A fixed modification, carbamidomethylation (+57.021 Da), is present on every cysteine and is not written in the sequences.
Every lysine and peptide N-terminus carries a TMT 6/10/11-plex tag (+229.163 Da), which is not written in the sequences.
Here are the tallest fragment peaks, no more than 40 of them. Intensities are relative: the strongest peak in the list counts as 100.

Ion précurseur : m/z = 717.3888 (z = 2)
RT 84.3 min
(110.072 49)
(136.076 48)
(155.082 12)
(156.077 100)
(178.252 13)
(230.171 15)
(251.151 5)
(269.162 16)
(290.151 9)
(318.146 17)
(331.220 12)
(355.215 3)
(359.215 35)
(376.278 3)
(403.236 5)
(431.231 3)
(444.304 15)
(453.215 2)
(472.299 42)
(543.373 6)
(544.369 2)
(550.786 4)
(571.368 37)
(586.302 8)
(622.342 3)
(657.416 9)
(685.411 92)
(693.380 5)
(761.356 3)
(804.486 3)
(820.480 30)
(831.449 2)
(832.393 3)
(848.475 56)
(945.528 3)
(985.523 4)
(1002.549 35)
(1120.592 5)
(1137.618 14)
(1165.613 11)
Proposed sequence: EIVNYPGYIH
Probability correct: 0.99
Matched intensity: 92%
Backbone bonds with an ion: 9 of 9
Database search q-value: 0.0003
Measured neutral mass: 1432.763 Da
Specificity: one end was not made by the enzyme
Order taken from the database: none
Peak labels:
(110.072 49) <imm(H)>
(136.076 48) <imm(Y)>
(155.082 12) <int(PG)>
(156.077 100) <y1>
(178.252 13) <n/a>
(230.171 15) <tag ion>
(251.151 5) <y2-H2O>
(269.162 16) <y2>
(290.151 9) <n/a>
(318.146 17) <int(YPG)>
(331.220 12) <a1>
(355.215 3) <n/a>
(359.215 35) <b1>
(376.278 3) <n/a>
(403.236 5) <n/a>
(431.231 3) <int(PGYI)>
(444.304 15) <a2>
(453.215 2) <n/a>
(472.299 42) <b2>
(543.373 6) <a3>
(544.369 2) <n/a>
(550.786 4) <n/a>
(571.368 37) <b3>
(586.302 8) <y5>
(622.342 3) <n/a>
(657.416 9) <a4>
(685.411 92) <b4>
(693.380 5) <n/a>
(761.356 3) <n/a>
(804.486 3) <n/a>
(820.480 30) <a5>
(831.449 2) <b5-NH3>
(832.393 3) <n/a>
(848.475 56) <b5>
(945.528 3) <b6>
(985.523 4) <b7-NH3>
(1002.549 35) <b7>
(1120.592 5) <n/a>
(1137.618 14) <a8>
(1165.613 11) <b8>

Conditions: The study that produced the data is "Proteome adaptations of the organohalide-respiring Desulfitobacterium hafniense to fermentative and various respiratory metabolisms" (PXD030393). The biological material was derived from Desulfitobacterium hafniense DCB-2. Proteolysis: trypsin. Instrument used: Orbitrap Fusion Lumos. Fragmentation used: HCD.